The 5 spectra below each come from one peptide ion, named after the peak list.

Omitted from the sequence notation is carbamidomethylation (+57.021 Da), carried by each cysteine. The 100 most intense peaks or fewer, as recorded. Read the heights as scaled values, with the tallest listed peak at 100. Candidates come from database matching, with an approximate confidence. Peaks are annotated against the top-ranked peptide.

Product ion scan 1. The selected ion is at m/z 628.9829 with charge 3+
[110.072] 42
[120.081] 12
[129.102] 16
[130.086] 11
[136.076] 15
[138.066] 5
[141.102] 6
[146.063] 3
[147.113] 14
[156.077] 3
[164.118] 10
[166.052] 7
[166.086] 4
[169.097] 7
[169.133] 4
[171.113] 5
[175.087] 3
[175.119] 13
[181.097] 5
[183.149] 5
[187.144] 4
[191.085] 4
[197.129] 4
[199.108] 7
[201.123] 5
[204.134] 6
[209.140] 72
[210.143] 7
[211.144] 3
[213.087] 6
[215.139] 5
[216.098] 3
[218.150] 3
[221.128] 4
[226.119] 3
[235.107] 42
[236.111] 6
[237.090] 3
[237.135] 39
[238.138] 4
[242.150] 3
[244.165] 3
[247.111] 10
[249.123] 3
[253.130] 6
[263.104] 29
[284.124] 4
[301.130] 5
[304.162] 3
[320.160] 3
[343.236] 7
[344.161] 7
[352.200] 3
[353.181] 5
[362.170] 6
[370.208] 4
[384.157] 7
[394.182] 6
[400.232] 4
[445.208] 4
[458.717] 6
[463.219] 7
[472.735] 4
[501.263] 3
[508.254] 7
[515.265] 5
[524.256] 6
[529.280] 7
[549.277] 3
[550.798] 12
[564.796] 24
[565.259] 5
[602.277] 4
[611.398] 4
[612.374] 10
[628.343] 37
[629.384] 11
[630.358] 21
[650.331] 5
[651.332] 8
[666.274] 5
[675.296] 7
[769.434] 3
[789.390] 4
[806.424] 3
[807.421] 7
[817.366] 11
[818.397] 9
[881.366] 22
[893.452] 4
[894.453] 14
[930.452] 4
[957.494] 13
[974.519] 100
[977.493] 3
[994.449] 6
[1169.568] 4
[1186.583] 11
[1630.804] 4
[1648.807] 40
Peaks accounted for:
175.119 y1 +R
400.232 y3 +PQ
806.424 y6 +SYR
974.519 y8 +PA
1648.807 y14
237.135 b2 +HV
957.494 y8-NH3
1169.568 y10-NH3
1630.804 y14-H2O
209.140 a2
284.124 int. DPA
344.161 int. PTY-H2O
362.170 int. PTY
463.219 int. PTYT
675.296 int. PTYTPD
110.072 Imm-H
136.076 Imm-Y
210.143 a2 13C
238.138 b2 13C
First choice: HVPTYTPDPASYRPQR 90%
Bond coverage: 5 of 15

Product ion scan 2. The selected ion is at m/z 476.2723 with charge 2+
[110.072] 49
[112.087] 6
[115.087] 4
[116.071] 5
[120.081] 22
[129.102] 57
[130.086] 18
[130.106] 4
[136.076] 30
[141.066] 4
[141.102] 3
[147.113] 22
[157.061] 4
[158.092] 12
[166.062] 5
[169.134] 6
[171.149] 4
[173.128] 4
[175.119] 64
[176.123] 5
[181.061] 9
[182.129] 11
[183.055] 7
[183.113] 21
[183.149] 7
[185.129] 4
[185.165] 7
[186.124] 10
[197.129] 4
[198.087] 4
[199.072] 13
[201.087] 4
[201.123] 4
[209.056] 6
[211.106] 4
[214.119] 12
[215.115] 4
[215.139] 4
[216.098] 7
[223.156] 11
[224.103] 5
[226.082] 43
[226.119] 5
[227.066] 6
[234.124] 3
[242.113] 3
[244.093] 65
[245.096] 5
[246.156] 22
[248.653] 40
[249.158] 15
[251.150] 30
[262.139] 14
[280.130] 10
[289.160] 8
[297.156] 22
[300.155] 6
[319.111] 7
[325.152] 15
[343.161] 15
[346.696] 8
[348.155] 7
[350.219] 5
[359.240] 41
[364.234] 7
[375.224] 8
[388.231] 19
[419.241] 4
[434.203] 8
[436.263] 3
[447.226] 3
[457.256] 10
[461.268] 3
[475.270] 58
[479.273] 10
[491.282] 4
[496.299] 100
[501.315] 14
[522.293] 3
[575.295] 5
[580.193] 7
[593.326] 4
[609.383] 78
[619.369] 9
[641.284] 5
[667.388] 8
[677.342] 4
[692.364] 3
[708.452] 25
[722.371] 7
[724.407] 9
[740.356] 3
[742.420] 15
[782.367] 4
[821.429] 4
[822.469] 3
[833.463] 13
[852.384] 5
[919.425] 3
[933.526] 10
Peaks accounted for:
175.119 y1 +R
246.156 y2 +A
359.240 y3 +L
496.299 y4 +H
248.653 y4++
609.383 y5 +I
708.452 y6 +V
244.093 b2 +EN
343.161 b3 +V
297.156 b5++ +IH
158.092 y1-NH3
479.273 y4-NH3
226.082 b2-H2O
227.066 b2-NH3
325.152 b3-H2O
575.295 b5-H2O
216.098 a2
185.129 int. LA
186.124 int. NV-CO
214.119 int. NV
223.156 int. IH-CO
251.150 int. IH
350.219 int. VIH
364.234 int. IHL
110.072 Imm-H
112.087 Imm-R-NH3
176.123 y1 13C
245.096 b2 13C
249.158 y4++ 13C
First choice: ENVIHLAR 99%
Bond coverage: 6 of 7

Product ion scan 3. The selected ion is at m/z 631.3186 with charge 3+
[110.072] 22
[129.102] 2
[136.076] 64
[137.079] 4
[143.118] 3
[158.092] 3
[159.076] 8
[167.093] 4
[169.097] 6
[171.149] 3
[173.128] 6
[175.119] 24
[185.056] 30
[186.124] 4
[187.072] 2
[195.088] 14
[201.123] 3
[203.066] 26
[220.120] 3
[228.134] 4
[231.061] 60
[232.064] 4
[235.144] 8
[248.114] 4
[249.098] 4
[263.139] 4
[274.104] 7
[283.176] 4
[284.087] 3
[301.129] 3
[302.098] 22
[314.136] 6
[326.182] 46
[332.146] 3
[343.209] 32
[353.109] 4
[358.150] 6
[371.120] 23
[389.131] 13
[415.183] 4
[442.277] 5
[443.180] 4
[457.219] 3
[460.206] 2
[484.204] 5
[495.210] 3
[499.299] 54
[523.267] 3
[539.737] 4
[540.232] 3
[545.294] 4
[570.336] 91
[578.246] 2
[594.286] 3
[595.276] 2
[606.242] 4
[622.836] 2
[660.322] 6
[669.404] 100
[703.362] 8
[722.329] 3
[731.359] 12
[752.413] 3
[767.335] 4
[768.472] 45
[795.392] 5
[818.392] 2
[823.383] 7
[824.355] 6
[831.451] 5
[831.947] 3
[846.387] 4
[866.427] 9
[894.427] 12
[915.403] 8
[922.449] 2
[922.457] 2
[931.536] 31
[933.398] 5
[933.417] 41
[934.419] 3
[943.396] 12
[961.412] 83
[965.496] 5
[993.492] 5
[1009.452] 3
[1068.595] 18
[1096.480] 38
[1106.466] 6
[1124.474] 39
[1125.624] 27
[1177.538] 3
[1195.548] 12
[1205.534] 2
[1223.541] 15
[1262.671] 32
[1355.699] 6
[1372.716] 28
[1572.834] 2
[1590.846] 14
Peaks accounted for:
175.119 y1 +R
343.209 y3 +PA
442.277 y4 +V
499.299 y5 +G
570.336 y6 +A
669.404 y7 +V
768.472 y8 +V
931.536 y9 +Y
1068.595 y10 +H
1125.624 y11 +G
1262.671 y12 +H
752.413 y14++ +IQ
1590.846 y15 +S
831.451 y16++ +A
231.061 b2 +DD
302.098 b3 +A
389.131 b4 +S
767.335 b7 +IQH
824.355 b8 +G
961.412 b9 +H
1124.474 b10 +Y
1223.541 b11 +V
158.092 y1-NH3
326.182 y3-NH3
1572.834 y15-H2O
284.087 b3-H2O
371.120 b4-H2O
484.204 b5-H2O
943.396 b9-H2O
1106.466 b10-H2O
1205.534 b11-H2O
203.066 a2
274.104 a3
933.417 a9
1096.480 a10
1195.548 a11
159.076 int. AS
167.093 int. HG-CO
169.097 int. PA
173.128 int. SI-CO
187.072 int. DA
195.088 int. HG
201.123 int. SI
228.134 int. VAG
235.144 int. YV-CO
263.139 int. YV
301.129 int. HY
332.146 int. HGH
358.150 int. GHY
457.219 int. GHYV
460.206 int. QHGH
495.210 int. HGHY
110.072 Imm-H
136.076 Imm-Y
137.079 Imm-Y 13C
232.064 b2 13C
831.947 y16++ 13C
934.419 a9 13C
First choice: DDASIQHGHYVVAGVPAR 99%
Bond coverage: 14 of 17

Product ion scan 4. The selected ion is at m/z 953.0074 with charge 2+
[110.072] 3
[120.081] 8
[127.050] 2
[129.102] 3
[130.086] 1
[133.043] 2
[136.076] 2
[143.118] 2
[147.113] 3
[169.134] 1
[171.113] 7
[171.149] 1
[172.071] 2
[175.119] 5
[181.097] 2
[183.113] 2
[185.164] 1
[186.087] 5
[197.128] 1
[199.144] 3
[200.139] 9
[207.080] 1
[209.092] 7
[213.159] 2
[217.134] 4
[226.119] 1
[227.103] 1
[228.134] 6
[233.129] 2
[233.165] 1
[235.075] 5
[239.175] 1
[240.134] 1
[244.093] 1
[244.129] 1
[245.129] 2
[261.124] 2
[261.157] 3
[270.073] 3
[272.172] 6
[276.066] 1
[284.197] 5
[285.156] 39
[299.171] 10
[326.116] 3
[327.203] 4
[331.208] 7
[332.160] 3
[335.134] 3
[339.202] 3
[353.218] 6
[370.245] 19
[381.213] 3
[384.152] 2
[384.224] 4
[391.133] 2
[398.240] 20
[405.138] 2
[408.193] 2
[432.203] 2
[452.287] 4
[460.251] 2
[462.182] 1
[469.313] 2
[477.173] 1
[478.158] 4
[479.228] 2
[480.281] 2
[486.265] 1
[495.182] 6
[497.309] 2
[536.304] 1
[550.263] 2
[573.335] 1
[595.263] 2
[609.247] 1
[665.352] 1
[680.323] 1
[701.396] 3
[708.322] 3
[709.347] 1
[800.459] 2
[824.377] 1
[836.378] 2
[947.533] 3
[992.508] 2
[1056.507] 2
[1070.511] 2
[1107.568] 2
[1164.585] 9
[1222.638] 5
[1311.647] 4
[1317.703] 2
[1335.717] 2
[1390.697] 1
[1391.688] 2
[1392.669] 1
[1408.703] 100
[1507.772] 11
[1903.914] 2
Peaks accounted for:
175.119 y1 +R
331.208 y3 +GV
460.251 y4 +E
573.335 y5 +I
701.396 y6 +Q
800.459 y7 +V
947.533 y8 +F
1107.568 y9 +C
1164.585 y10 +G
1311.647 y11 +F
1408.703 y12 +P
1507.772 y13 +V
171.113 b2 +VA
285.156 b3 +N
398.240 b4 +I
497.309 b5 +V
1390.697 y12-H2O
1391.688 y12-NH3
381.213 b4-NH3
480.281 b5-NH3
143.118 a2
370.245 a4
469.313 a5
169.134 int. VP-CO
185.164 int. IV-CO
186.087 int. AN
197.128 int. VP
200.139 int. NI-CO
213.159 int. IV
217.134 int. PF-CO
228.134 int. NI
245.129 int. PF
299.171 int. ANI
327.203 int. NIV
462.182 int. PFGC
609.247 int. PFGCF
708.322 int. PFGCFV
120.081 Imm-F
133.043 Imm-C(cam)
First choice: VANIVPFGCFVQIEGVR 99%
Bond coverage: 14 of 16

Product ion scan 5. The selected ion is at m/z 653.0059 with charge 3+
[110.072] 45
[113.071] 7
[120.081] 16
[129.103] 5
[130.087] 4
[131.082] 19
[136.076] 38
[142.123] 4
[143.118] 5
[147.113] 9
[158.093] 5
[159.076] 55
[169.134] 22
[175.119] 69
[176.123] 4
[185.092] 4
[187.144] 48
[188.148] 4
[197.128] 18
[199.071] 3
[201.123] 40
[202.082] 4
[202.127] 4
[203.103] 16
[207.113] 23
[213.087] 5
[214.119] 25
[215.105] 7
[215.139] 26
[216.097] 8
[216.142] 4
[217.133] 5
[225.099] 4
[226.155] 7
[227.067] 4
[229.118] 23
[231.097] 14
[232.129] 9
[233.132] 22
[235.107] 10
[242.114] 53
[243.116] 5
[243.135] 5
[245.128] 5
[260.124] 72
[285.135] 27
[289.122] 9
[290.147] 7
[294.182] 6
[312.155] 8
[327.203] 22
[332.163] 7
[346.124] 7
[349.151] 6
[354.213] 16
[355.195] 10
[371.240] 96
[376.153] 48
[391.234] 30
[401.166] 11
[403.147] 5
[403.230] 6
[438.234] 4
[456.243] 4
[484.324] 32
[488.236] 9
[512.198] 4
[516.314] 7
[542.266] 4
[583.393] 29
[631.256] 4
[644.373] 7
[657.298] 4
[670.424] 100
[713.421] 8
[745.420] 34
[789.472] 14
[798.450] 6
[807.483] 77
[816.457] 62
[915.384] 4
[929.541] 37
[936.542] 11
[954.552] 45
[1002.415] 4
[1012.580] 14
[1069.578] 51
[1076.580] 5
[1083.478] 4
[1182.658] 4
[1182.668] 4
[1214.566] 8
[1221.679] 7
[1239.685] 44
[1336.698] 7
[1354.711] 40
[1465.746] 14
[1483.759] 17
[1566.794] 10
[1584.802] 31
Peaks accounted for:
175.119 y1 +R
371.240 y3 +PV
484.324 y4 +I
583.393 y5 +V
670.424 y6 +S
807.483 y7 +H
954.552 y8 +F
1069.578 y9 +D
1182.668 y10 +L
1239.685 y11 +G
1354.711 y12 +D
1483.759 y13 +E
1584.802 y14 +T
159.076 b2 +TG
260.124 b3 +T
158.093 y1-NH3
354.213 y3-NH3
327.203 y6-NH3++
789.472 y7-H2O
936.542 y8-H2O
1221.679 y11-H2O
1336.698 y12-H2O
1465.746 y13-H2O
1566.794 y14-H2O
242.114 b3-H2O
355.195 b4-H2O
456.243 b5-H2O
131.082 a2
232.129 a3
169.134 int. PV-CO
187.144 int. TL-CO
197.128 int. PV
201.123 int. LD-CO
203.103 int. TE-CO
213.087 int. TE-H2O
215.139 int. TL
225.099 int. HS
229.118 int. LD
231.097 int. TE
285.135 int. FH
346.124 int. TED
401.166 int. DGLD
403.147 int. TEDG
110.072 Imm-H
120.081 Imm-F
176.123 y1 13C
188.148 int. TL-CO 13C
202.127 int. LD-CO 13C
216.142 int. TL 13C
243.116 b3-H2O 13C
First choice: TGTLTEDGLDFHSVIPVR 99%
Bond coverage: 15 of 17

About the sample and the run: The study covers Spodoptera frugiperda and Trichoplusia ni. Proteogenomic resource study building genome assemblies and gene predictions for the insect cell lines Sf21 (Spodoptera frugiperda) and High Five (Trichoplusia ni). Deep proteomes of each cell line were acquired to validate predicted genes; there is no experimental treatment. The proteins underwent trypsin digestion. The software merged each recognised isotope cluster into one peak at charge 1.